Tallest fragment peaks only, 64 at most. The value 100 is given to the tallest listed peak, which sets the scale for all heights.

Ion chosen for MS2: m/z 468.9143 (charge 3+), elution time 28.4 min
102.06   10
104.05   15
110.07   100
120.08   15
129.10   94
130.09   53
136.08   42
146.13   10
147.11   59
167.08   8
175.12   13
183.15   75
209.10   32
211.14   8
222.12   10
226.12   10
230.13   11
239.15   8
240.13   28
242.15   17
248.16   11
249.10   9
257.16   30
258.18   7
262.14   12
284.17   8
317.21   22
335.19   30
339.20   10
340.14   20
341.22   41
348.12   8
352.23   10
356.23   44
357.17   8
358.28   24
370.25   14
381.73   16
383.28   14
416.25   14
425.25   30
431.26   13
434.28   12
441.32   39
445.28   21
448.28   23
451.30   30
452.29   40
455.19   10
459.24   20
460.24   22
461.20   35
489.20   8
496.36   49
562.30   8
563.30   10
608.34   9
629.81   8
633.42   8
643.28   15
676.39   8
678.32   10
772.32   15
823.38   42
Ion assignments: 147.11 y1; 262.14 y2; 643.28 y5; 772.32 y6; 455.19 y7²⁺; 383.28 b3; 496.36 b4; 633.42 b5; 317.21 b5²⁺; 381.73 b6²⁺; 425.25 b7²⁺; 629.81 b10²⁺; 129.10 y1-H2O; 130.09 y1-NH3; 416.25 b7-H2O²⁺; 563.30 b9-H2O²⁺; 348.12 internal ESM; 102.06 immonium E; 104.05 immonium M; 110.07 immonium H; 136.08 immonium Y
Potential peptides:
#1 RLIIHESMYDK: 0.50
#2 RLILHESMYDK: 0.50
I/L variants: identical fragment masses.
Measured neutral mass: 1403.721 Da

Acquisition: Origin (species): Maribacter sp. MAR_2009_72. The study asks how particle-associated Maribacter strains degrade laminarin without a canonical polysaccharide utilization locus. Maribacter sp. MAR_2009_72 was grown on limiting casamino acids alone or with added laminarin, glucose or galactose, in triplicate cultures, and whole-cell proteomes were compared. Sample conditions: strain: MAR_2009_72 (DSM 29384); material: cells; medium: HaHa_100V with 0.3 g/L casamino acids; treatment: galactose; dose: 2 g/L; time: harvest at OD600 0.25. Protein digestion was performed with trypsin. The fragmentation method was HCD, and the measurements were made on Q Exactive HF.